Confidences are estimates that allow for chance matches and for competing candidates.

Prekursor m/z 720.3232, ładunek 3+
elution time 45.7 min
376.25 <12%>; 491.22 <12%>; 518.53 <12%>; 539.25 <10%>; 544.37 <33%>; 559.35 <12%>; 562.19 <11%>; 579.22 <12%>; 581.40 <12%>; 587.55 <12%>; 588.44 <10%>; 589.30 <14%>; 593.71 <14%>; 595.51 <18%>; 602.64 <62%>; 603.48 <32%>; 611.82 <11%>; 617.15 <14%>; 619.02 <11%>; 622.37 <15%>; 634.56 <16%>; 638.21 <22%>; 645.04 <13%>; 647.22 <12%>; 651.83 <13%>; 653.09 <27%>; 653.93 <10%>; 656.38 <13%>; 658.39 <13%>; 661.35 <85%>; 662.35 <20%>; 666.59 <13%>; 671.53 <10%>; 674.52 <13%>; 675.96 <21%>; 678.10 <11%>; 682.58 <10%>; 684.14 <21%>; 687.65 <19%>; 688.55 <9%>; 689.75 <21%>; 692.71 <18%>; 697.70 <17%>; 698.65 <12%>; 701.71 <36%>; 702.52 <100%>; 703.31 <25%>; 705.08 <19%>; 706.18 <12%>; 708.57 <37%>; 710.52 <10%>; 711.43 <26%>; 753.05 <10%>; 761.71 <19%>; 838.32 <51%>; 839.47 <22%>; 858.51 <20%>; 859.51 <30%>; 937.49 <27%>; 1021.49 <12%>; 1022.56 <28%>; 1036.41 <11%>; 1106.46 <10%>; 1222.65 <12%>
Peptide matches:
1. EM(ox)QSQISDTSVVLSM(ox)DNSR - 0.90
Modified residues: oxidation on M2 and oxidation on M15 | Calculated mass: 2157.9518 Da | Precursor error: -1.9 ppm | Explained intensity: 26% | Bond coverage: 5 of 18 | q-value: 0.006 | Residues whose order the peaks leave open: E1-V11, L13-S14, N17-R19
Matched peaks: y_3 376.25, y_4 491.22, y_5 638.21, y_7 838.32, y_8 937.49, b_11 1222.65, b_11²⁺ 611.82, b_12²⁺ 661.35, b_11-H2O²⁺ 602.64, b_10²⁺ or y_10²⁺ 562.19, b_9 or y_9 1036.41, y_7+i 839.47

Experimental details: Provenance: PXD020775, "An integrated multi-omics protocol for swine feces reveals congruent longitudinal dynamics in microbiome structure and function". The sample material stems from Sus scrofa domesticus. A multi-omics pipeline (16S rRNA gene sequencing, metaproteomics, metabolomics) was developed for deep-frozen swine feces to follow the healthy fecal microbiome of three mock-infected pigs over 30 days. This dataset holds the metaproteome of one fecal sample from day 30, separated on a gel lane cut into 10 slices. Conditions of this sample: strain: German landrace; material: feces; health: healthy; time: day 30; extract: TRIzol protein extract, in-gel tryptic digest; fraction: gel slice 03. Protein cleavage by trypsin. Data were collected with CID fragmentation on LTQ Orbitrap Velos. Fragments were measured at unit resolution, so match them within 0.5 m/z.